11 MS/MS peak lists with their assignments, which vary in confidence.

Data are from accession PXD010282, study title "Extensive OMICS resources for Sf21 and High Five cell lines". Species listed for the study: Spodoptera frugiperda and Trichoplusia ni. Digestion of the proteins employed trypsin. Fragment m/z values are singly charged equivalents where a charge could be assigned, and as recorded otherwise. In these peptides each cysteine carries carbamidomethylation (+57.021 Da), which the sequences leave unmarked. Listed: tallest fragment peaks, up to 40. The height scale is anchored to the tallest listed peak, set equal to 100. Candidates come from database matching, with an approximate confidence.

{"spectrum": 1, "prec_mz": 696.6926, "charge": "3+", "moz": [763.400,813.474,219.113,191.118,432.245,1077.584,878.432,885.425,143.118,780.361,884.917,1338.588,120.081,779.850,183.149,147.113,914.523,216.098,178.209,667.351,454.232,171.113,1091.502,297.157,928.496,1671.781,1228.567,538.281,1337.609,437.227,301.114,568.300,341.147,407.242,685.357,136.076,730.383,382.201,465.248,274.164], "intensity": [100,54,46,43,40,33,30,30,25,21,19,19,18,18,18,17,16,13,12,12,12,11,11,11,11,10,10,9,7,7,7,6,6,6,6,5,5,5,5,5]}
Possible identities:
  AVGENITLQGNLDPQDLYK: 90%
Cleavages seen: 6 of 18
Protein: Uroporphyrinogen decarboxylase (LOC113508348, A0A7E5X401)
Location: 291-309
Protein's organism: Trichoplusia ni
Matched peaks: [(136.076, "Imm-Y"), (143.118, "a2"), (147.113, "y1"), (171.113, "b2"), (301.114, "int GEN"), (341.147, "int DPQ"), (382.201, "y6^2+"), (454.232, "int LDPQ"), (538.281, "y4"), (667.351, "b7-H2O"), (685.357, "b7"), (763.400, "y6"), (878.432, "y7")]

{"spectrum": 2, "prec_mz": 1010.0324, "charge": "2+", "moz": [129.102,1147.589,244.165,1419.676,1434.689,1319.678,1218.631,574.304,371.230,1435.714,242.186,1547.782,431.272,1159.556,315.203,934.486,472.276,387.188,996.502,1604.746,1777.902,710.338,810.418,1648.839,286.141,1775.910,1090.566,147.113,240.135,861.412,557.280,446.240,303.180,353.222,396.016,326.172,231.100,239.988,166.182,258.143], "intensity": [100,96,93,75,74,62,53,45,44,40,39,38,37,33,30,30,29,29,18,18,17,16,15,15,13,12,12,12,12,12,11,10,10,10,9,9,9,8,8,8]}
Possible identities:
  IKETIDTAGGVFNVQMAPK: 99%
Cleavages seen: 14 of 18
Protein: Eukaryotic translation initiation factor 2 subunit 1 (LOC113494236, A0A7E5VJ08)
Location: 256-274
Protein's organism: Trichoplusia ni
Matched peaks: [(129.102, "y1-H2O"), (147.113, "y1"), (231.100, "int ET"), (240.135, "int KE-H2O"), (242.186, "b2"), (244.165, "y2"), (258.143, "int KE"), (315.203, "y3"), (353.222, "b3-H2O"), (371.230, "b3"), (446.240, "y4"), (472.276, "b4"), (557.280, "y5-NH3"), (574.304, "y5"), (934.486, "y8"), (1090.566, "y10"), (1147.589, "y11"), (1218.631, "y12"), (1319.678, "y13"), (1434.689, "y14"), (1547.782, "y15"), (1648.839, "y16"), (1775.910, "b17"), (1777.902, "y17")]

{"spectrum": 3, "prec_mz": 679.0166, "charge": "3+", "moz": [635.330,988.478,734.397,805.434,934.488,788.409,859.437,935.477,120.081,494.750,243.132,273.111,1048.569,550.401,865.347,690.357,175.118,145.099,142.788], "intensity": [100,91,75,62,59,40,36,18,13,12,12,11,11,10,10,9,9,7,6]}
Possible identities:
  GLRDQFAAEIEAVGQQFR: 90%
Cleavages seen: 8 of 17
Matched peaks: [(120.081, "Imm-F"), (175.118, "y1"), (494.750, "b9^2+"), (635.330, "y5"), (734.397, "y6"), (788.409, "b7"), (805.434, "y7"), (859.437, "b8"), (934.488, "y8"), (988.478, "b9")]

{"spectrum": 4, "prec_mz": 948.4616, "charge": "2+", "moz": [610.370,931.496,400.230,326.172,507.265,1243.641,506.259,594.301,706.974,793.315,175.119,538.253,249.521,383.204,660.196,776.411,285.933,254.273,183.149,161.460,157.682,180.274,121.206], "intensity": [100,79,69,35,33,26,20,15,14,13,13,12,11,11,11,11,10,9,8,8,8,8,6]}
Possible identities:
  [Gln->pyro-Glu]-QESPLDGTMSASVPIPQR: 90%
Cleavages seen: 5 of 17
Protein: CREB3 regulatory factor-like (LOC113498297, A0A7E5W0F1)
Location: 20-37
Protein's organism: Trichoplusia ni
Matched peaks: [(175.119, "y1"), (326.172, "int PLD"), (383.204, "y3-NH3"), (400.230, "y3"), (538.253, "b5"), (610.370, "y5"), (1243.641, "y12")]

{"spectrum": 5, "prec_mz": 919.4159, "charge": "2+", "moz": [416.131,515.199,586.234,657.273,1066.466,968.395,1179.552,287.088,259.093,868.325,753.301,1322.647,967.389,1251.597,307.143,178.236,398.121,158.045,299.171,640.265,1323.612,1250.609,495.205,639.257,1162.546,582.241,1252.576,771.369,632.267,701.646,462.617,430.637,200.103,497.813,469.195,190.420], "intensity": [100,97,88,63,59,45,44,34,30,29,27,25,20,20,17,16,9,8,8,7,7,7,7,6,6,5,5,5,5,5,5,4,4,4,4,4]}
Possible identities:
  NEGDVAAADAAM[Oxidation]TESNKK: 60%
  something unlisted: 40%
Matched peaks: [(515.199, "b5"), (640.265, "b7-NH3"), (657.273, "b7"), (968.395, "b11-NH3"), (1252.576, "y12"), (1323.612, "y13")]

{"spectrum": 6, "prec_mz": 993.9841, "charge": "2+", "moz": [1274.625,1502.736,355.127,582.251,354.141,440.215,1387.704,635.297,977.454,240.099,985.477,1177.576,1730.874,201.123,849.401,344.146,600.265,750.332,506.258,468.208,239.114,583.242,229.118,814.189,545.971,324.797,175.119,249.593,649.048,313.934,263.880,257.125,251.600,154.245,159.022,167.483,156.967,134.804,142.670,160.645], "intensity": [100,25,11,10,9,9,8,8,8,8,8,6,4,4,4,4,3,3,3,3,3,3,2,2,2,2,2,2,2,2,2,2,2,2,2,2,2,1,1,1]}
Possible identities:
  QQDIDLPSLQVDETTER: 99%
Cleavages seen: 11 of 16
Protein: Phosphodiesterase (LOC113495462, A0A7E5VNU1)
Location: 302-318
Protein's organism: Trichoplusia ni
Matched peaks: [(175.119, "y1"), (201.123, "int SL"), (229.118, "int DI"), (239.114, "b2-H2O"), (240.099, "b2-NH3"), (257.125, "b2"), (344.146, "int DID"), (354.141, "b3-H2O"), (355.127, "b3-NH3"), (468.208, "b4-NH3"), (506.258, "y4"), (582.251, "b5-H2O"), (583.242, "b5-NH3"), (600.265, "b5"), (635.297, "y5"), (750.332, "y6"), (849.401, "y7"), (977.454, "y8"), (985.477, "precursor-NH3^2+"), (1177.576, "y10"), (1274.625, "y11"), (1387.704, "y12"), (1502.736, "y13"), (1730.874, "y15")]

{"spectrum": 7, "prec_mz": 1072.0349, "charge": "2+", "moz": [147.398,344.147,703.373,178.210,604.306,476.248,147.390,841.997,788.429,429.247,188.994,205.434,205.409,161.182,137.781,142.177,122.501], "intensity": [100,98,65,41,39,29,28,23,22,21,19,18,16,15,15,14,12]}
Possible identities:
  IDDIANSENVQQLVQGANSK: 60%
  something unlisted: 40%
Matched peaks: [(344.147, "b3"), (476.248, "y5"), (604.306, "y6"), (703.373, "y7")]

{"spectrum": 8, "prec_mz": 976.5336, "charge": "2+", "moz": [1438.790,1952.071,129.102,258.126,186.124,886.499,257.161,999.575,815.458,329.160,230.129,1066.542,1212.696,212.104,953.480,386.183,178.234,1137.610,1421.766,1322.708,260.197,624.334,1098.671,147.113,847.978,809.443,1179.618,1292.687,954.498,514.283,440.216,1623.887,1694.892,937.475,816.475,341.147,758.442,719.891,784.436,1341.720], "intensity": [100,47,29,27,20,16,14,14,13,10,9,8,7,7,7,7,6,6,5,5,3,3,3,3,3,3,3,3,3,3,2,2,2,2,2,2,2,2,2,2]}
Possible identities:
  AWAGKPENVLAGQQELIK: 99%
Cleavages seen: 14 of 17
Matched peaks: [(129.102, "y1-H2O"), (147.113, "y1"), (186.124, "int GK"), (230.129, "a2"), (257.161, "int AGK"), (258.126, "b2"), (260.197, "y2"), (329.160, "b3"), (341.147, "int PEN"), (386.183, "b4"), (440.216, "int PENV"), (514.283, "b5"), (624.334, "int PENVLA"), (719.891, "y13^2+"), (758.442, "y6"), (815.458, "y7"), (847.978, "y16^2+"), (886.499, "y8"), (953.480, "b9"), (999.575, "y9"), (1098.671, "y10"), (1137.610, "b11"), (1212.696, "y11"), (1322.708, "b13"), (1341.720, "y12"), (1421.766, "y13-NH3"), (1438.790, "y13"), (1623.887, "y15"), (1952.071, "precursor")]

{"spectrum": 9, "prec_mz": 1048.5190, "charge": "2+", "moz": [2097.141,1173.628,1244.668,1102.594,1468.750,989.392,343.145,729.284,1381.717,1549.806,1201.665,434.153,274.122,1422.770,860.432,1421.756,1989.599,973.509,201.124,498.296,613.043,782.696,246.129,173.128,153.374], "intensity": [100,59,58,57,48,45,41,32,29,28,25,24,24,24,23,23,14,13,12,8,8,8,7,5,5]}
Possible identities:
  ICCLGAGYVGGPTCSVIALK: 90%
Cleavages seen: 6 of 19
Matched peaks: [(246.129, "a2"), (274.122, "b2"), (434.153, "b3"), (1102.594, "y11"), (1201.665, "y12"), (1421.756, "y14"), (1422.770, "y14 M+1"), (1549.806, "y16")]

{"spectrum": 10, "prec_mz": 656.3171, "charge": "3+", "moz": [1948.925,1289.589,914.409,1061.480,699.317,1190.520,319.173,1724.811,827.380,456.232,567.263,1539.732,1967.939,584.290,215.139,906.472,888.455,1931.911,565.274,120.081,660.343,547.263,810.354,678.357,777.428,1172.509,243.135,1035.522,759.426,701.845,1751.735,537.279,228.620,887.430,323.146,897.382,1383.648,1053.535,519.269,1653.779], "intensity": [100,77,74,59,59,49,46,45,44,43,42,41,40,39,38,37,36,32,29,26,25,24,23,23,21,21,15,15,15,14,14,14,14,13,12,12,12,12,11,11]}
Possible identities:
  ELANHIVEFSQDQHGSR: 99%
Cleavages seen: 13 of 16
Matched peaks: [(120.081, "Imm-F"), (215.139, "a2"), (228.620, "y4^2+"), (243.135, "b2"), (319.173, "y3"), (323.146, "int ANH"), (456.232, "y4"), (537.279, "a5"), (547.263, "b5-H2O"), (565.274, "b5"), (567.263, "y5-NH3"), (584.290, "y5"), (660.343, "b6-H2O"), (678.357, "b6"), (699.317, "y6"), (701.845, "y12^2+"), (777.428, "b7"), (810.354, "y7-NH3"), (827.380, "y7"), (888.455, "b8-H2O"), (897.382, "y8-NH3"), (906.472, "b8"), (914.409, "y8"), (1035.522, "b9-H2O"), (1053.535, "b9"), (1061.480, "y9"), (1172.509, "y10-H2O"), (1190.520, "y10"), (1289.589, "y11"), (1383.648, "b12"), (1539.732, "y13"), (1653.779, "y14"), (1724.811, "y15")]

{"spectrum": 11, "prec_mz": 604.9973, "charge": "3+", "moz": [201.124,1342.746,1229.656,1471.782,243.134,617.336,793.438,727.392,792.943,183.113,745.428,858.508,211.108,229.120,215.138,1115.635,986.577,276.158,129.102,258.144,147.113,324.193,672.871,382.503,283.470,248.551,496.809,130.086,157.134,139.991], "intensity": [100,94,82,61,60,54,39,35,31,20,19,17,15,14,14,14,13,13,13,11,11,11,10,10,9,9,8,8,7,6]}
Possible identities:
  EVLEINEQIKPMIEK: 99%
Cleavages seen: 11 of 14
Protein: Uncharacterized protein LOC113492339 isoform X1 (LOC113492339, A0A7E5VBF2)
Location: 795-809
Protein's organism: Trichoplusia ni
Matched peaks: [(129.102, "y1-H2O"), (130.086, "y1-NH3"), (147.113, "y1"), (201.124, "a2"), (211.108, "b2-H2O"), (215.138, "int LE-CO"), (229.120, "b2"), (243.134, "int LE"), (258.144, "y2-H2O"), (276.158, "y2"), (324.193, "b3-H2O"), (617.336, "y5"), (727.392, "y12-H2O^2+"), (745.428, "y6"), (792.943, "y13^2+"), (793.438, "y13^2+ M+1"), (858.508, "y7"), (986.577, "y8"), (1115.635, "y9"), (1229.656, "y10"), (1342.746, "y11"), (1471.782, "y12")]